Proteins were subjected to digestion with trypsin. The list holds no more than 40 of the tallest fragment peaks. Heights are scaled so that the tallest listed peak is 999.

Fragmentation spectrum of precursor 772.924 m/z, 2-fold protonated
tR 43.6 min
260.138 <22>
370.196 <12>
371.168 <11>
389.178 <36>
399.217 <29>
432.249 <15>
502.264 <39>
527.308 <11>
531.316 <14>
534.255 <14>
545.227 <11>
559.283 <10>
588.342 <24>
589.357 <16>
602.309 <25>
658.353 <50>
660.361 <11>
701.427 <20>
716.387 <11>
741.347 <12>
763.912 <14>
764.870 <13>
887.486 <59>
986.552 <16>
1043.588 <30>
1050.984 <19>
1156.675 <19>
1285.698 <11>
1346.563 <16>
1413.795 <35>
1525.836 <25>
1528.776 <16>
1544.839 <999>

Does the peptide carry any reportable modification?
Negative.

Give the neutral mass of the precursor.
1543.833 Da, where the mass equals 2 times (m/z − 1.00728).

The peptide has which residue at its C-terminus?
Arginine, written R.

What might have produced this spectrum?
MKEIGVGEIGVISGR
How sure: 0.99

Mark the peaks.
[(260.138, "b2"), (371.168, "b3-H2O"), (389.178, "b3"), (399.217, "EIGV internal"), (432.249, "y4"), (502.264, "b4"), (531.316, "y5"), (559.283, "b5"), (588.342, "y6"), (658.353, "b6"), (701.427, "y7"), (763.912, "precursor-H2O²⁺"), (887.486, "y9"), (986.552, "y10"), (1043.588, "y11"), (1156.675, "y12"), (1285.698, "y13"), (1413.795, "y14"), (1544.839, "precursor")]

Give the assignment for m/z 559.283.
Identity of m/z 559.283: b5 - the first 5 residues (MKEIG), charge 1+.